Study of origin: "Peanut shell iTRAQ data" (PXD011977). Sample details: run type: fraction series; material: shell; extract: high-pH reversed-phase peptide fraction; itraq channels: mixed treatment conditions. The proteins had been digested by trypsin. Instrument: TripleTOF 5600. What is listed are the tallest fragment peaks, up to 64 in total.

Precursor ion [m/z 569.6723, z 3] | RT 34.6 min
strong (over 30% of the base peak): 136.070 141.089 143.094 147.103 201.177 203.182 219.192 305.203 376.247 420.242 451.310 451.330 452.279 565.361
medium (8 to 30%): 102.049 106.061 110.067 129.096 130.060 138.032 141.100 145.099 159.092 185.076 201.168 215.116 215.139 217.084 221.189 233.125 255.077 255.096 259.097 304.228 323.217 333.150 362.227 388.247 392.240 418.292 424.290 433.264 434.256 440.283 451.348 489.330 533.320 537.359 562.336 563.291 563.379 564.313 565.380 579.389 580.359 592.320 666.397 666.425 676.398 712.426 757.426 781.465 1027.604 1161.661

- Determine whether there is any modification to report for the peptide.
  Yes. Modification list: an iTRAQ 8-plex tag on the N-terminus and an iTRAQ 8-plex tag on K9.

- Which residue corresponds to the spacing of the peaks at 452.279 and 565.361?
  Difference 113.082, in line with leucine or isoleucine (L/I) (residue mass 113.084).

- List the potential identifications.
  [iTRAQ8plex]-FIFSEISQK[iTRAQ8plex] 95%

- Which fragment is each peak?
  a1+ = 424.290 | y1+ = 451.310 | b1+ = 452.279 | a2+ = 537.359 | y2-NH3+ = 562.336 | b2+ = 565.361 | y3+ = 666.397 | b3+ = 712.426 | b4-H2O+ = 781.465

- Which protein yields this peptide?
  ERBB-3 BINDING PROTEIN 1 (Ahy_B04g071034, A0A444ZJQ9), residues 261 to 269; it is shared, with other genes numbering 1.

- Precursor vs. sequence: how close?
  The m/z should be 569.6694 in theory, so the error is +5.1 ppm.

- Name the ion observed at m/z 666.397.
  The ion y3+ accounts for m/z 666.397: the last 3 residues (SQK), charge 1+.

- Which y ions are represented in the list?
  y1 and y3.